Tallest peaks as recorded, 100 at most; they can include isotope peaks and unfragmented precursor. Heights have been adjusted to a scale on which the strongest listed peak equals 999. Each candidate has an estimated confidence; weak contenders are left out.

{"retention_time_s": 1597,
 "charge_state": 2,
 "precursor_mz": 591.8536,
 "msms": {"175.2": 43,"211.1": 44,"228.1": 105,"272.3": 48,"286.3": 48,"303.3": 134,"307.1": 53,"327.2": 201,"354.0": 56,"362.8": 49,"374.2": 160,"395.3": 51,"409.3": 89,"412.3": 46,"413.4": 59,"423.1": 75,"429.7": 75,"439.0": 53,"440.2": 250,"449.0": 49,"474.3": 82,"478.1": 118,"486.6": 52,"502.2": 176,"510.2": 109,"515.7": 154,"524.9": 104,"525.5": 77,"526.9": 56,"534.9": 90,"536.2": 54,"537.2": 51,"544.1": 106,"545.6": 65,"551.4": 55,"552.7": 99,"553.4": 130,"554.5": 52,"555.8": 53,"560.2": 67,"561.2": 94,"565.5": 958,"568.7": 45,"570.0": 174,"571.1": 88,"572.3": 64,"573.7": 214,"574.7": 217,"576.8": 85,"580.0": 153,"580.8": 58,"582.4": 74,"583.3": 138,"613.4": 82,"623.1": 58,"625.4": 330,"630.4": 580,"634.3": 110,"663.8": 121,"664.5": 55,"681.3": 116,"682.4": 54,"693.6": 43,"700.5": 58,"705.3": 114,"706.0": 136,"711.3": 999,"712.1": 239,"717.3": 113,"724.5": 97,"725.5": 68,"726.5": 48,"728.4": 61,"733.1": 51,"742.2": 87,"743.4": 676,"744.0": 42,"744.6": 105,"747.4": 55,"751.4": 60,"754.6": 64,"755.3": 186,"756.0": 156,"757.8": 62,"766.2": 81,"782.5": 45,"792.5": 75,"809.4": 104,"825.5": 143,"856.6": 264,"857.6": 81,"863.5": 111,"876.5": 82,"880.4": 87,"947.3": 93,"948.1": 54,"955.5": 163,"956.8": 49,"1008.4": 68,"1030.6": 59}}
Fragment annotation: 743.4 is y6 | 630.4 is y5 | 856.6 is y7 | 440.2 is b4 | 327.2 is b3 | 502.2 is y4 | 955.5 is y8 | 374.2 is y3 | 303.3 is y2 | 553.4 is b5 | 681.3 is b6 | 863.5 is b8-17 | 228.1 is b2 | 809.4 is b7 | 880.4 is b8 | 857.6 is y7 iso1 | 792.5 is b7-17 | 664.5 is b6-17 | 682.4 is b6 iso1 | 536.2 is b5-17 | 554.5 is b5 iso1 | 412.3 is a4 | 211.1 is b2-17 | 175.2 is y1
Ranked matches:
#1 LNVILQQAQR (0.99)
Formula: C51H91N17O15
Calculated monoisotopic mass: 1181.6881 Da
Mass error: +3.9 ppm
Explained intensity: 30%
Bond coverage: 8 of 9
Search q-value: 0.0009
Source protein: ODAD1 central coiled coil region domain-containing protein (Tb05.1P6.560, Q57ZQ9)
Position in protein: 48-57
Taxon: Trypanosoma brucei
Stretches of unproven order: L1-N2

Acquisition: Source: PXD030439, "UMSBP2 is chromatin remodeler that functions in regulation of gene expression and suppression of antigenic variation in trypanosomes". organism=Trypanosoma brucei. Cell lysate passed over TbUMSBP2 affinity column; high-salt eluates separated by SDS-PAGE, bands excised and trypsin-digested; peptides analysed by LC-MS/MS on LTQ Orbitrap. The proteins had been digested by trypsin. These are CID spectra acquired on LTQ Orbitrap. The fragment scans are low resolution (about ±0.5 m/z).